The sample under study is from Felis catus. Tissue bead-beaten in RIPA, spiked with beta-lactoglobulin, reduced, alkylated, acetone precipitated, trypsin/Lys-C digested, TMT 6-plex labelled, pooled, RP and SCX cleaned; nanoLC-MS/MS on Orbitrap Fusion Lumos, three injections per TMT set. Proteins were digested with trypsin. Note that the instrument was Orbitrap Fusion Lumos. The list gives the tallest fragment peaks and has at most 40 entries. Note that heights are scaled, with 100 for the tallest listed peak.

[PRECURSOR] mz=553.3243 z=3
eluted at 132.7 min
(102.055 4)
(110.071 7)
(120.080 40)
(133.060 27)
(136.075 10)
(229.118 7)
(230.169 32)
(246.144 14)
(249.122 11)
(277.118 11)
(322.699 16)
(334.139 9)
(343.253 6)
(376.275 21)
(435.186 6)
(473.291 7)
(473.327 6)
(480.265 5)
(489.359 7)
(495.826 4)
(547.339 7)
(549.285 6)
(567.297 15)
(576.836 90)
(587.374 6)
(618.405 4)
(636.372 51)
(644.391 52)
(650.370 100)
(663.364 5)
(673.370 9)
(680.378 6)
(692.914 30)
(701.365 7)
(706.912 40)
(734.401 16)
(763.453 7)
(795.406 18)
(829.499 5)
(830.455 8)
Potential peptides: {"(+229.16)-SYSLDK(+229.16)FIIN": 0.99}
Mods: a TMT 6/10/11-plex tag on the N-terminus and a TMT 6/10/11-plex tag on K6
Mass error: +1.1 ppm
Explained intensity: 58%
Bonds covered: 8 of 9
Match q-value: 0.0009
Protein match: 11-beta-hydroxysteroid dehydrogenase 1 (HSD11B1, A0ABI7W8E6)
Protein's organism: Felis catus
Labelled peaks: imm F (120.080); y1 (133.060); imm Y (136.075); y2-NH3 (229.118); cleaved tag (230.169); y2 (246.144); internal DK(+229.16) (473.291); b2 (480.265); b3-H2O (549.285); b3 (567.297); b6++ (576.836); b7++ (650.370); b4 (680.378); b8++ (706.912); b9++ (763.453); b5 (795.406)